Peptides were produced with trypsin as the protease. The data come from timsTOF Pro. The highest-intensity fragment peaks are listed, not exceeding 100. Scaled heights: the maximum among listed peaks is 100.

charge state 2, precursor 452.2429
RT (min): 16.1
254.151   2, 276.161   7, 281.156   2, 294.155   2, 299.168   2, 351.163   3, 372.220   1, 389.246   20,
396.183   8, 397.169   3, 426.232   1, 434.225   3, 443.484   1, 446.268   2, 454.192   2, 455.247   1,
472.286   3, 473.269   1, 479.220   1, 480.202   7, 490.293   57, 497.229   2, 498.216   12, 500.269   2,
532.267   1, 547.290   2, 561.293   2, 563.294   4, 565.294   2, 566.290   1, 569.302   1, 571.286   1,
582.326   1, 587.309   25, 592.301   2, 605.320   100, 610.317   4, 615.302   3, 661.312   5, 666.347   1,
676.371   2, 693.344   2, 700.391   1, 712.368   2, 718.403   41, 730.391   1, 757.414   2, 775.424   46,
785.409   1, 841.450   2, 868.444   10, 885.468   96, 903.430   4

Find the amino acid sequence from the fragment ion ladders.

The precursor ion at m/z 452.2429 carries charge 2+, so its neutral mass is 902.471 Da.

y ladder (C-terminus first), start = water + proton (19.018):
y2 276.161: +257.143 = a gap that fits E + K, or R + T (order open)
y3 389.246: +113.085 = L/I
y4 490.293: +101.047 = T
y5 605.320: +115.027 = D
y6 718.403: +113.083 = L/I
y7 775.424: +57.021 = G
Intact peptide (MH+) less the final y ion: 128.05 = Q

Reading, N- to C-terminus: QGLDTL{257.143} (unresolved stretches are given as masses). L stands for leucine or isoleucine, which have the same mass.

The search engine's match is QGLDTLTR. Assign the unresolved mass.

257.143 Da is TR, whose residues add up to 257.149.
The whole peptide comes to 902.482 Da, against 902.471 measured.

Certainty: confident, 99%
Peak labels: y5 605.320, y4 490.293, y7 775.424, y6 718.403, y5-18 587.309, y3 389.246, b5-17 498.216, b4-18 396.183, y2 276.161, b6-18 610.317, b4-17 397.169, y4-18 472.286, b3 299.168, b5-18 497.229, y5-18(2+) 294.155, y7-18 757.414, b3-18 281.156, y4-17 473.269, y6-18 700.391, y3-17 372.220